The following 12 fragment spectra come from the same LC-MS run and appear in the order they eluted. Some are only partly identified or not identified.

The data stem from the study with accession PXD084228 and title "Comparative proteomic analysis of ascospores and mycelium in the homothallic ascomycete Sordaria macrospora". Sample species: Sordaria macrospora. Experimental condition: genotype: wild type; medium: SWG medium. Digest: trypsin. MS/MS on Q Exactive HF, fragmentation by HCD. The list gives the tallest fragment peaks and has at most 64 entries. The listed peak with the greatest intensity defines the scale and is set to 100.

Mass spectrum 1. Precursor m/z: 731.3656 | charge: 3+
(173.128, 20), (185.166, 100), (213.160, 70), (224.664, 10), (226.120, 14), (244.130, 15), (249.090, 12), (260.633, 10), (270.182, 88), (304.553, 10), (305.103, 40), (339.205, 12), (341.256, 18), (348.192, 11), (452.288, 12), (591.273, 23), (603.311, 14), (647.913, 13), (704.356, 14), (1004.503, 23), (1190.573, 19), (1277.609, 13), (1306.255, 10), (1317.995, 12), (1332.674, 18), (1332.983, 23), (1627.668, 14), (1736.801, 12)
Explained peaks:
185.17: a2
213.16: b2
244.13: int. DK
270.18: b3
348.19: y4
591.27: y7
704.36: y8
1004.50: y11
1190.57: y13
1277.61: y14
Putative IDs: {"VLGVSLGGSGSSGEGDKLGGEGSGK as its M+1 isotope": 0.90}

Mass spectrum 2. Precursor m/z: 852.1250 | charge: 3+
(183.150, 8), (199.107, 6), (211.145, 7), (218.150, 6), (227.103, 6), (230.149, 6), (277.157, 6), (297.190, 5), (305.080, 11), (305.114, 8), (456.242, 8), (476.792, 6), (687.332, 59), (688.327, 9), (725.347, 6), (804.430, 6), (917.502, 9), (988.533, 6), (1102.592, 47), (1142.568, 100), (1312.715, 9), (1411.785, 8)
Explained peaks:
183.15: int. PL-CO
199.11: int. PE-CO
211.15: int. PL
218.15: y2
227.10: int. PE
230.15: a2
456.24: int. PETK
687.33: y7
688.33: b7-NH3
804.43: b8
917.50: b9
988.53: b10
1102.59: b12
1142.57: y11
1312.72: b14
1411.79: b15
Putative IDs: {"KEAGYGVVLAGGPLVPETKPGDAEAK as its M+1 isotope": 0.90}

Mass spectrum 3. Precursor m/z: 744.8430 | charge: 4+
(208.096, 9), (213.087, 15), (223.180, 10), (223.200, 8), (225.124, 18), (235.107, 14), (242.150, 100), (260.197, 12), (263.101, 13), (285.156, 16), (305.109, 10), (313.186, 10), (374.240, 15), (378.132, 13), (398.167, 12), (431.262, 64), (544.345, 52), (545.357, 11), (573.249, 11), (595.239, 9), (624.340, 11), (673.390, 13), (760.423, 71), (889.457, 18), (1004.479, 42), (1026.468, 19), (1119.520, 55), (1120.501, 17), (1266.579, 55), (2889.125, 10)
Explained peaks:
213.09: int. PD
225.12: b2-NH3
235.11: int. FD-CO
242.15: b2
260.20: y2
263.10: int. FD
285.16: int. LGN
313.19: b3
374.24: y3
378.13: int. FDD
398.17: int. DPNA
431.26: y4
544.35: y5
673.39: y6
760.42: y7
889.46: y8
1004.48: y9
1026.47: b9
1119.52: y10
1266.58: y11
Putative IDs: {"IQADEKEPDPNADNTAFDDESELGNLK as its M+1 isotope": 0.90, "IQADEKEPDPNADN(deam)TAFDDESELGNLK": 0.05}
The 1 Da shift has two readings: isotope or deamidation.

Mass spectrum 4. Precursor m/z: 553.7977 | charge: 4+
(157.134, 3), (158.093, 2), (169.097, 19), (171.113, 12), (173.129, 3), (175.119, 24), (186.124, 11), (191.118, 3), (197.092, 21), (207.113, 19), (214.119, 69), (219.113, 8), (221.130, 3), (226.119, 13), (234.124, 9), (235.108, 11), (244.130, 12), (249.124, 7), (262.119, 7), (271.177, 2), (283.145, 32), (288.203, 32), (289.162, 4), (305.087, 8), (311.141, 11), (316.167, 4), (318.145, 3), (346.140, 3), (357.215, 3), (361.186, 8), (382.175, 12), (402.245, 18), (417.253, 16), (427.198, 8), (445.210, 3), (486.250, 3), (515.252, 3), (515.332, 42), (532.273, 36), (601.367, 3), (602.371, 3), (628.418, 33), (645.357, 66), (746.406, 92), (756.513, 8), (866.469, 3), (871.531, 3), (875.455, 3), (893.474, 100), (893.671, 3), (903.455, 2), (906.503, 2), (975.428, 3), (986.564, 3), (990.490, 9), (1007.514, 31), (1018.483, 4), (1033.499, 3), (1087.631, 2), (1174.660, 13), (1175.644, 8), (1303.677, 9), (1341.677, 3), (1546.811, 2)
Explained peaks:
158.09: y1-NH3
171.11: b2
175.12: y1
289.16: y2
316.17: b3-H2O
402.25: y3
515.33: y4
628.42: y5
756.51: y6
871.53: y7
986.56: y8
1174.66: y10
1303.68: y11
1546.81: y13
Putative IDs: {"VAYFALDKESTDDKIILNR as its M+1 isotope": 0.99}

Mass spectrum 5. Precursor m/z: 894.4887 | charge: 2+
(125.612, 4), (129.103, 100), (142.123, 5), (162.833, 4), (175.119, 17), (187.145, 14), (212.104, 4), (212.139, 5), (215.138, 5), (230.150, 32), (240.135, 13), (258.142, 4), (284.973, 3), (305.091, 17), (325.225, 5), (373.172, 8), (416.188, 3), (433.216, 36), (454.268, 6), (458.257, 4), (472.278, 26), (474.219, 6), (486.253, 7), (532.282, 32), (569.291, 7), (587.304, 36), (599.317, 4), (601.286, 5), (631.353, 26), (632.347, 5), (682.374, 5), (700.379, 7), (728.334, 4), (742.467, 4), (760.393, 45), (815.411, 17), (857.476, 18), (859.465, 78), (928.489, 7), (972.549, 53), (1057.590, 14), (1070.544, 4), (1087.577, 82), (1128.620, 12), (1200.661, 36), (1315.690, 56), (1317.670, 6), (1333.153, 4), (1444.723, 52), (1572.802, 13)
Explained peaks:
175.12: y1
187.15: a2
212.14: int. TK-H2O
215.14: b2
230.15: int. TK
325.23: b3-H2O
373.17: int. KED
416.19: y5-NH3
433.22: y5
454.27: b4-H2O
472.28: b4
474.22: int. TKED
486.25: int. KEDI
532.28: y6
569.29: b5-H2O
587.30: b5
631.35: y7
682.37: b6-H2O
700.38: b6
760.39: y8
815.41: b7
859.47: y9
928.49: b8
972.55: y10
1070.54: y11-NH3
1087.58: y11
1200.66: y12
1315.69: y13
1444.72: y14
Putative IDs: {"LTKEDIDIVEVVGGGSR as its M+1 isotope": 0.99}

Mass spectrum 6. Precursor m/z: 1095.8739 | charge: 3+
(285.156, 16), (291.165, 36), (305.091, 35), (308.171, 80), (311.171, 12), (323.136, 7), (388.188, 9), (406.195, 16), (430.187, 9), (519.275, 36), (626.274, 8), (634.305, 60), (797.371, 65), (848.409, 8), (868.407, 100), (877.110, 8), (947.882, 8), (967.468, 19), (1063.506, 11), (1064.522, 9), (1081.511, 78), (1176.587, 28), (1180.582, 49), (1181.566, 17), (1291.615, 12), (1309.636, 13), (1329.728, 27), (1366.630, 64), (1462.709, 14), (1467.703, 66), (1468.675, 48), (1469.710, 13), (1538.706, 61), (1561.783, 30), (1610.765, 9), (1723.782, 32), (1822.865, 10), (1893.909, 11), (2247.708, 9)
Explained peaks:
285.16: int. AVN
291.17: y3
308.17: b3
388.19: y4-H2O
406.20: y4
519.28: b5
634.31: y6
797.37: y7
848.41: b8
868.41: y8
967.47: y9
1063.51: b10
1081.51: y10
1176.59: b11
1180.58: y11
1291.62: y12-H2O
1309.64: y12
1366.63: y13
1462.71: b14
1467.70: y14
1538.71: y15
1561.78: b15
1723.78: y17
1822.87: y18
1893.91: y19
Putative IDs: {"GHLPNISENTLNTAVNAATGEVNVAYDLDGSK as its M+1 isotope": 0.95}

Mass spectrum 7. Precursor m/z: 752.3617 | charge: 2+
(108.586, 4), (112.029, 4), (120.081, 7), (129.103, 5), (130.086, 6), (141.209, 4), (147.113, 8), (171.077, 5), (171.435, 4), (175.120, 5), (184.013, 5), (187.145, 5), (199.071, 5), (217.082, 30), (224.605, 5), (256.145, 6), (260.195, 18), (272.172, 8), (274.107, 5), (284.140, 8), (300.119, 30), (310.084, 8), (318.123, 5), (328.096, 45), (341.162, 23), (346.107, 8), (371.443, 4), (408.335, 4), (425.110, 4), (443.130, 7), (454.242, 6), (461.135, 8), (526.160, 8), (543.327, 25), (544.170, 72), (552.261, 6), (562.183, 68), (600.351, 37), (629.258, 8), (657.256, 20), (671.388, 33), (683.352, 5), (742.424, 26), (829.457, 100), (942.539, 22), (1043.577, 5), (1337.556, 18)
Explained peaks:
129.10: y1-H2O
130.09: y1-NH3
147.11: y1
199.07: int. TD-H2O
217.08: int. TD
256.15: int. PW-CO
260.20: y2
284.14: int. PW
328.10: b3-H2O
341.16: int. GPW
346.11: b3
454.24: int. GPWL
461.14: b4
543.33: y4
544.17: b5-H2O
562.18: b5
600.35: y5
657.26: b6-H2O
671.39: y6
742.42: y7
829.46: y8
942.54: y9
1043.58: y10
Putative IDs: {"C(pyrocam)TTDTISAAGPWLK": 0.70, "anything else": 0.30}

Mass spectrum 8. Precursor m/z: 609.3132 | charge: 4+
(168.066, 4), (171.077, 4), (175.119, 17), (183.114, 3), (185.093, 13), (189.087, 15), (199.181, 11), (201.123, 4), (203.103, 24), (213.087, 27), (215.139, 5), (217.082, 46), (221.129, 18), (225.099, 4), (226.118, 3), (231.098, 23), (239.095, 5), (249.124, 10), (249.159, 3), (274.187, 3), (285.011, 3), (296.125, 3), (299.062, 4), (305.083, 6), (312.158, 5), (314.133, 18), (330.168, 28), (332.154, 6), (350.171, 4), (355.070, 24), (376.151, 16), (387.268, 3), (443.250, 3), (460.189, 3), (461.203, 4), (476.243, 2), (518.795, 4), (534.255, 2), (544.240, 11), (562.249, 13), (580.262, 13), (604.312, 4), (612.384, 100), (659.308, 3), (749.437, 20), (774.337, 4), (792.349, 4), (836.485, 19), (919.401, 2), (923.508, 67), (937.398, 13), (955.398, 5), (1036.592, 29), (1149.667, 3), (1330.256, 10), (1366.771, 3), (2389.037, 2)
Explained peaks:
175.12: y1
183.11: int. IS-H2O
189.09: int. SE-CO
201.12: int. IS
203.10: a2
213.09: b2-H2O
217.08: int. SE
221.13: int. TF-CO
225.10: int. SH
226.12: int. PQ
231.10: b2
249.12: int. TF
274.19: y2
312.16: int. ISE-H2O
314.13: b3-H2O
330.17: int. ISE
350.17: int. TFT
376.15: int. PDY
387.27: y3
443.25: int. ISEI
461.20: b4-H2O
518.80: y9++
562.25: b5-H2O
580.26: b5
612.38: y5
659.31: b6-H2O
749.44: y6
774.34: b7-H2O
792.35: b7
836.49: y7
923.51: y8
937.40: b8-H2O
955.40: b8
1036.59: y9
1149.67: y10
Putative IDs: {"TETFTPDYISEIISSHPQLVR as its M+1 isotope": 0.99}

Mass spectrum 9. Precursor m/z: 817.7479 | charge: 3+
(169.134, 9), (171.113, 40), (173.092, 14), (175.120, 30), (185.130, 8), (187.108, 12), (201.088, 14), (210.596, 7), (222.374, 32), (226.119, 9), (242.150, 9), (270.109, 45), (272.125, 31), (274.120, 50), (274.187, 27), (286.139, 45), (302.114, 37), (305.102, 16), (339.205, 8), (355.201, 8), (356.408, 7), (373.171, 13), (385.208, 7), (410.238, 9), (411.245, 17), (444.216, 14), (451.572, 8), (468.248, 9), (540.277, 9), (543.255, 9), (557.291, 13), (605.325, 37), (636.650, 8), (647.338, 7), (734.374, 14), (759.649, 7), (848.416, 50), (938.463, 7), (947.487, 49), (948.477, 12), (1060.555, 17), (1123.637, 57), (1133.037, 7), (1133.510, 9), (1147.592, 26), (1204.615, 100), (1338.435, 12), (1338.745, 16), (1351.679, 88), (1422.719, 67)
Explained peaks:
171.11: b2
173.09: int. AT
175.12: y1
185.13: int. AL
201.09: int. AE
272.13: int. AEA
274.12: int. DW-CO
274.19: y2
286.14: b3
302.11: int. DW
373.17: int. ATAE
385.21: int. AEAL
411.25: y3
543.26: b5
605.33: y5
734.37: y6
848.42: y7
947.49: y8
1060.56: y9
1147.59: y10
1204.62: y11
1351.68: y12
1422.72: y13
Putative IDs: {"GIDWATAEALAFGSLVNEGHHVR as its M+1 isotope": 0.99}

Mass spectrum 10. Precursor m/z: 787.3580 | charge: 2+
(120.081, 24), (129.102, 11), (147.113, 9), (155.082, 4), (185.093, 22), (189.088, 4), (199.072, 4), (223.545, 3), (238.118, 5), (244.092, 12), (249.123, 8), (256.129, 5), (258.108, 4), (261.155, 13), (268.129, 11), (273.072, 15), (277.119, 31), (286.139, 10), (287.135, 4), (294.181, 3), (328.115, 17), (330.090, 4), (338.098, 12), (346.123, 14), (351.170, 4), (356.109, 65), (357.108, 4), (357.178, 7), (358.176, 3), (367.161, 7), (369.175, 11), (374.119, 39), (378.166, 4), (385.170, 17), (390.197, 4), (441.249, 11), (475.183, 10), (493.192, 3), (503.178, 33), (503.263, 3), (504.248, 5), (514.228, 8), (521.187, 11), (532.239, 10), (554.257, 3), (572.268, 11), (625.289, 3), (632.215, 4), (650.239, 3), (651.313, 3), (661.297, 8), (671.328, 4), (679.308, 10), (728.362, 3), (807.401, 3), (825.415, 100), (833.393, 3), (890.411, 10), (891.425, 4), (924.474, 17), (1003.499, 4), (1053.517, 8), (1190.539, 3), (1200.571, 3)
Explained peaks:
120.08: imm. F
129.10: y1-H2O
147.11: y1
155.08: int. PG
238.12: int. PGT-H2O
249.12: int. TF
256.13: int. PGT
273.07: b2
277.12: int. FE
294.18: y2
346.12: a3
356.11: b3-H2O
374.12: b3
378.17: int. TFE
385.17: int. PGTE
441.25: y3
493.19: a4
503.18: b4-H2O
521.19: b4
532.24: int. PGTEF
632.22: b5-H2O
650.24: b5
651.31: y11++
671.33: y5
679.31: int. PGTEFF
728.36: y6
807.40: y7-H2O
825.42: y7
924.47: y8
1053.52: y9
1200.57: y10
Putative IDs: {"(fo)-EDTFEVPGTEFFK": 0.90}

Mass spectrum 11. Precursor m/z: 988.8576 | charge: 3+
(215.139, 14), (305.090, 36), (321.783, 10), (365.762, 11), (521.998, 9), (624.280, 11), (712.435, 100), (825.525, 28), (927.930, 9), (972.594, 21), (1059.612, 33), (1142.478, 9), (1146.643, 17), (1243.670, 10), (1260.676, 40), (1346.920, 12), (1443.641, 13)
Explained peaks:
215.14: b2
712.44: y6
825.53: y7
972.59: y8
1059.61: y9
1146.64: y10
1243.67: y11-NH3
1260.68: y11
Putative IDs: {"LTTQDSFSNHAVAAFLNSSFIPVIIDR as its M+1 isotope": 0.85, "anything else": 0.15}

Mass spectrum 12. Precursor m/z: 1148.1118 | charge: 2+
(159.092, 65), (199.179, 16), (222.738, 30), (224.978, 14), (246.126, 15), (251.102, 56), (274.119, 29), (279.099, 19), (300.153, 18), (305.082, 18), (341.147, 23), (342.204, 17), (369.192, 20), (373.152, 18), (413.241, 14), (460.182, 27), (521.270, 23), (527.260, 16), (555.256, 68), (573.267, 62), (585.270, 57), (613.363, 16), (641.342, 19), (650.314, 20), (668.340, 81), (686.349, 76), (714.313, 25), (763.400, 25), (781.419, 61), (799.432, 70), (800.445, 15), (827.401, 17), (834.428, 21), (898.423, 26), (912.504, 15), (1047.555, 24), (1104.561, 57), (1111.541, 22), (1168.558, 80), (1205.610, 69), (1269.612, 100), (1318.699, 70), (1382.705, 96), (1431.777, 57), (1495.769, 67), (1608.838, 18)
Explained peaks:
159.09: imm. W
274.12: int. SW
300.15: int. ADL
342.20: int. DLL
369.19: b3-H2O
373.15: int. WAD
413.24: int. ADLL
460.18: int. SWAD
521.27: y5-CH4SO
555.26: b5-H2O
573.27: b5
585.27: y5
650.31: y6-CH4SO
668.34: b6-H2O
686.35: b6
714.31: y6
763.40: y7-CH4SO
781.42: b7-H2O
799.43: b7
827.40: y7
834.43: y8-CH4SO
898.42: y8
912.50: b8
1047.56: y19++
1104.56: y11-CH4SO
1111.54: y10
1168.56: y11
1205.61: y12-CH4SO
1269.61: y12
1318.70: y13-CH4SO
1382.71: y13
1431.78: y14-CH4SO
1495.77: y14
1608.84: y15
Putative IDs: {"ISWADLLLLTGNVALESM(ox)GFK as its M+1 isotope": 0.99}